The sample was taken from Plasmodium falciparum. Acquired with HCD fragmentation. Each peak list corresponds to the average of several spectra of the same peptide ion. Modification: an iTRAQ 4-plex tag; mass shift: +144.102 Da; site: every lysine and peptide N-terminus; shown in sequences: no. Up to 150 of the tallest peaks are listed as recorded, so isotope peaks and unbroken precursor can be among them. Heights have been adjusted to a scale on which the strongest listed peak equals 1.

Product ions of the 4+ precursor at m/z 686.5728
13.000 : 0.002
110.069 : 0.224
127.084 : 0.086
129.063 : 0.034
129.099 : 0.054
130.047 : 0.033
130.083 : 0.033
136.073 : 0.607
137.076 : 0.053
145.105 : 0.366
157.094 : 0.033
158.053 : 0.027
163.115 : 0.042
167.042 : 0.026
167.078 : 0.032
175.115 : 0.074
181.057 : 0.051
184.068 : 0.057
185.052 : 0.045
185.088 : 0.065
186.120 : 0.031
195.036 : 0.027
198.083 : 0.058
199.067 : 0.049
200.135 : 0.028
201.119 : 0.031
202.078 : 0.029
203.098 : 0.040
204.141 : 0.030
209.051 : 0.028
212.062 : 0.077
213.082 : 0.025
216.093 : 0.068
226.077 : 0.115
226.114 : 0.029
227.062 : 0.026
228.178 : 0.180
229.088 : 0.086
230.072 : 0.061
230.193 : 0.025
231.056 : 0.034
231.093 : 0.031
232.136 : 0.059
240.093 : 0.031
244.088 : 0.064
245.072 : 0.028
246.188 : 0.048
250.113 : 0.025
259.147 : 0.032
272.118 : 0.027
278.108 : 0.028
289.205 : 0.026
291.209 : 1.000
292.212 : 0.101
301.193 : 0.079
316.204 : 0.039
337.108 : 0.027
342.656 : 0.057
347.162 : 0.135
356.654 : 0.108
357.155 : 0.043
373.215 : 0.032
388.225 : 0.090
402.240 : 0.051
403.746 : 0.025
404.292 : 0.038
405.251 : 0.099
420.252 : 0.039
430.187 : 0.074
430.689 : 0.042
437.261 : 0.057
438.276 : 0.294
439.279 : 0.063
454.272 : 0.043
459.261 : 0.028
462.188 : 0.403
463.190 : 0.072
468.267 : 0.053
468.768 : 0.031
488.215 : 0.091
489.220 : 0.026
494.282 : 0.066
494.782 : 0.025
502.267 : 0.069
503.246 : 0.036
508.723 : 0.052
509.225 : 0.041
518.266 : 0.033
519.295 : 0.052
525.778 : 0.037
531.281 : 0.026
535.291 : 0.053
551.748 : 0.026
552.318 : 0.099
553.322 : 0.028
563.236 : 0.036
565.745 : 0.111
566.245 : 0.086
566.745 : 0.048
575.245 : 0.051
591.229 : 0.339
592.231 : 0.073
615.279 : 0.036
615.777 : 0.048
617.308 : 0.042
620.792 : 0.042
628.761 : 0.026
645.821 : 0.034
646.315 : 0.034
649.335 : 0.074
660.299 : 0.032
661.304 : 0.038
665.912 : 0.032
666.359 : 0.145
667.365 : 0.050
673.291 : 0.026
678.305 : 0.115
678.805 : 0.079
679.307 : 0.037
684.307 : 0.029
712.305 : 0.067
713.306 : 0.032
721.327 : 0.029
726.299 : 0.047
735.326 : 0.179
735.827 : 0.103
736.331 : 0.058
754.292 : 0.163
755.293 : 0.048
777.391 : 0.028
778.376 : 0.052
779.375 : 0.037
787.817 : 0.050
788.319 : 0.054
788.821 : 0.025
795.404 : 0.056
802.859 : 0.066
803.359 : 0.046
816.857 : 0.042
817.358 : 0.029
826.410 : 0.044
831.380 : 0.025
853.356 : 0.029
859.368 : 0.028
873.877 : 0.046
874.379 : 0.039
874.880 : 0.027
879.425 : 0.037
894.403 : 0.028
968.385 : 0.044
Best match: SDDEYVDKDNYNTTENNFK - 99%
Theoretical neutral mass: 2742.2622 Da
Share of listed intensity explained: 61%
Bond coverage: 17 of 18
Residues whose order the peaks leave open: none
Annotated peaks:
136.07	imm(Y)
137.08	imm(Y) M+1
145.11	tag ion
185.09	int(TT-18)
198.08	int(NT-18)
202.08	int(DN-28)
203.10	int(TT)
204.14	a1
213.08	int(TE-18)
216.09	int(NT)
226.08	int(EN-18)
227.06	int(DE-18)
229.09	int(NN)
230.07	int(DN)
231.06	int(DD)
231.09	int(TE)
232.14	b1
244.09	int(EN)
245.07	int(DE)
250.11	int(NY-28)
278.11	int(NY)
291.21	y1
292.21	y1 M+1
347.16	b2
388.23	int(DK)
438.28	y2
439.28	y2 M+1
462.19	b3
463.19	b3 M+1
502.27	int(KDN)
503.25	int(DKD)
535.29	y3-17
552.32	y3
553.32	y3 M+1
563.24	a4
591.23	b4
592.23	b4 M+1
620.79	b8(2+)
649.34	y4-17
666.36	y4
667.37	y4 M+1
678.31	b9(2+)
678.81	b9(2+) M+1
679.31	b9(2+) M+2
726.30	a5
735.33	b10(2+)
735.83	b10(2+) M+1
736.33	b10(2+) M+2
754.29	b5
755.29	b5 M+1
777.39	y5-18
778.38	y5-17
779.38	y5-17 M+1
795.40	y5
816.86	b11(2+)
817.36	b11(2+) M+1
853.36	b6
873.88	b12(2+)
874.38	b12(2+) M+1
874.88	b12(2+) M+2
879.43	y6-17
968.39	b7